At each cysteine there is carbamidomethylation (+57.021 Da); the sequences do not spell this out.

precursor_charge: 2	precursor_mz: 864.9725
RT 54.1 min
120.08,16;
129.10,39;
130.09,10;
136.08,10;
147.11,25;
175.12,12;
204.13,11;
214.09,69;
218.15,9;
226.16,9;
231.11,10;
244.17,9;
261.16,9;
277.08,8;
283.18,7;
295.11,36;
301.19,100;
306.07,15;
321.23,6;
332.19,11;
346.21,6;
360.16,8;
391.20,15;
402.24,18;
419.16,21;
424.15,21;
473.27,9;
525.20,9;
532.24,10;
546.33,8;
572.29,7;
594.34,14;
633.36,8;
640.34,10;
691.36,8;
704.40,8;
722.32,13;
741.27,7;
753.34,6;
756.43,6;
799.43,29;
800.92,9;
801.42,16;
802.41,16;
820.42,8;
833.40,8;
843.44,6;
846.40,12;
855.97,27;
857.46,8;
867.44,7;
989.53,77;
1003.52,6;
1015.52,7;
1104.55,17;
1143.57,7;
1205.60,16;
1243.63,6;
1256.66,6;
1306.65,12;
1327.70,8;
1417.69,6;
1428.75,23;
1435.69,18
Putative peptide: KPLTSNCTIQIATPGK [almost certain, 99%]
Formula: C74H129N21O24S; Precursor error: +3.7 ppm; Intensity explained: 34%; Backbone bonds with an ion: 9 of 15; Protein match: WD repeat-containing protein 43 (WDR43, Q15061); Precursor neutral mass: 1727.930 Da
Peaks accounted for:
mz,ion
301.19,y3
129.10,y1-18
855.97,parent-18^2
147.11,y1
1428.75,b13
402.24,y4
801.42,y15^2+i
204.13,y2
130.09,y1-17
226.16,b2
800.92,y15^2
473.27,y5
1327.70,b12
1015.52,b9
283.18,y3-18
572.29,b10^2
321.23,b3-18
1256.66,b11
Likely co-fragmented peptide: FM[Oxidation]ETTDPSTASSLQAK, charge 2, m/z 865.40; its peaks: y2 218.15, b2 295.11, y3 346.21, b3 424.15, b4 525.20, y5 546.33, y6 633.36, b6 741.27, y10 989.53, y11 1104.55, y12 1205.60, y13 1306.65, y14 1435.69

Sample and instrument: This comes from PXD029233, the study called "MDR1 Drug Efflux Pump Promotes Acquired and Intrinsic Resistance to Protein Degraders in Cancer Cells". Species: Homo sapiens. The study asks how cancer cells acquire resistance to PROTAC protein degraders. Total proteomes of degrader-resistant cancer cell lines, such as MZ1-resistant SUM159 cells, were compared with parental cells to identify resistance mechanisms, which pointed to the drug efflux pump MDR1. Cells lysed in HEPES/4% SDS; LysC and trypsin digestion; C18 and PGC cleanup; label-free nanoLC on a 50 cm C18 column with a 305 min gradient; Q Exactive or Q Exactive Plus, top-15 data-dependent acquisition. Sample details: strain: SUM159; material: cancer cells; resistance: MZ1-resistant; extract: total proteome. Digestion enzyme: trypsin. Acquired with HCD fragmentation.